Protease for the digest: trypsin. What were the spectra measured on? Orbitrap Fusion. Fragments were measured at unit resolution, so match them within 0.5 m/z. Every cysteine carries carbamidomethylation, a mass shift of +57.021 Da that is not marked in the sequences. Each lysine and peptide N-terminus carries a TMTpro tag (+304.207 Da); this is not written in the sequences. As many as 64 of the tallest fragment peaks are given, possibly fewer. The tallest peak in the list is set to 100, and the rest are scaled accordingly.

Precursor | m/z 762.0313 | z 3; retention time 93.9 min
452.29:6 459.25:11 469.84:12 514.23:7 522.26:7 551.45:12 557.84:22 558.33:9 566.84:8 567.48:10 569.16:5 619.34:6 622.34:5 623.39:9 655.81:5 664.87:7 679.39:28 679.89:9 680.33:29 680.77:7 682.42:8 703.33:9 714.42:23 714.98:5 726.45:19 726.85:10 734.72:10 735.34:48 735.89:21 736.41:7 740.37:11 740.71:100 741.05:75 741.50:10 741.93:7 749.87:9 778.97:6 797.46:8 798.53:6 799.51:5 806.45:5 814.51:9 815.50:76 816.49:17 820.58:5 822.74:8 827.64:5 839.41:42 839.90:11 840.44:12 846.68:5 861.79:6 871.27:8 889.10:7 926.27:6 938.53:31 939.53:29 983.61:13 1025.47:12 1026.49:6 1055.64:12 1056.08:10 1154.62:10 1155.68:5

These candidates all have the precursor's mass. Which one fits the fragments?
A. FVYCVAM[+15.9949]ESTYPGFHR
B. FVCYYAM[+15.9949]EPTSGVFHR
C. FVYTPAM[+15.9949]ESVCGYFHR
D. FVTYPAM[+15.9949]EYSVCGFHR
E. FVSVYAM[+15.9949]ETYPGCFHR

C; FVYTPAM[+15.9949]ESVCGYFHR. How many b and y ions match? 6 for A, 5 for B, 15 for C, 10 for D and 5 for E.

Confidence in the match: high, 99%
Peaks accounted for:
- b1, 452.29
- y3, 459.25
- y7(2+), 469.84
- b2, 551.45
- y4, 622.34
- b9-H2O(2+), 664.87
- y5, 679.39
- b3, 714.42
- y12-H2O(2+), 726.45
- y12(2+), 735.34
- b4-H2O, 797.46
- b4, 815.50
- b4 13C, 816.49
- y6, 839.41
- y7, 938.53
- b6, 983.61
- y8, 1025.47
- y8 13C, 1026.49
- b15(2+), 1055.64
- y9, 1154.62
- y9 13C, 1155.68